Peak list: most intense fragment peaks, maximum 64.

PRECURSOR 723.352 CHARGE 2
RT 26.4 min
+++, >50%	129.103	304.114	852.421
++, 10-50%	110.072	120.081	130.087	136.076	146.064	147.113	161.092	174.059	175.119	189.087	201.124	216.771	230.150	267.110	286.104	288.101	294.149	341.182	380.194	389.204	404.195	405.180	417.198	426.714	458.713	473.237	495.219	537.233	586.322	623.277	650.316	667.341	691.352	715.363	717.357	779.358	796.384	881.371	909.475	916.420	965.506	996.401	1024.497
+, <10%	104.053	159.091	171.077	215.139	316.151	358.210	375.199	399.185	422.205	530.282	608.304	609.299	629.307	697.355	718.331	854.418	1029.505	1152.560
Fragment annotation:
147.113 → y1 +K
294.149 → y2 +M[Oxidation]
422.205 → y3 +Q
537.233 → y4 +D
650.316 → y5 +I
779.358 → y6 +E
916.420 → y7 +H
458.713 → y7(2+)
1029.505 → y8 +I
629.307 → y10(2+) +DL
189.087 → b2 +TS
304.114 → b3 +D
417.198 → b4 +L
530.282 → b5 +I
667.341 → b6 +H
796.384 → b7 +E
909.475 → b8 +I
1024.497 → b9 +D
1152.560 → b10 +Q
129.103 → y1-18
130.087 → y1-17
230.150 → y2-64
358.210 → y3-64
404.195 → y3-18
405.180 → y3-17
473.237 → y4-64
586.322 → y5-64
715.363 → y6-64
852.421 → y7-64
426.714 → y7-64(2+)
965.506 → y8-64
171.077 → b2-18
286.104 → b3-18
399.185 → b4-18
161.092 → a2
389.204 → a4
691.352 → prec-64(2+)
267.110 → int HE
316.151 → int SDL
380.194 → int IHE
495.219 → int HEID
104.053 → M immonium
110.072 → H immonium
Proposed peptides:
* TSDLIHEIDQM[Oxidation]K, probability 99%
Mods: oxidation on M11 | Molecular formula: C60H100N16O23S | Calculated mass: 1444.6868 Da | Measured neutral mass: 1444.689 Da | Order not fixed by the main ion series: T1-S2

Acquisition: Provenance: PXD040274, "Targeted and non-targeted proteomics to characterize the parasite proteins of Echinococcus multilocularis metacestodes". Source organism: Echinococcus multilocularis. Sample conditions: material: metacestode vesicle tissue; method: nanoLC C18, Q Exactive, data-dependent label-free. The protein sample was treated with trypsin for digestion. The experiment used HCD for fragmentation.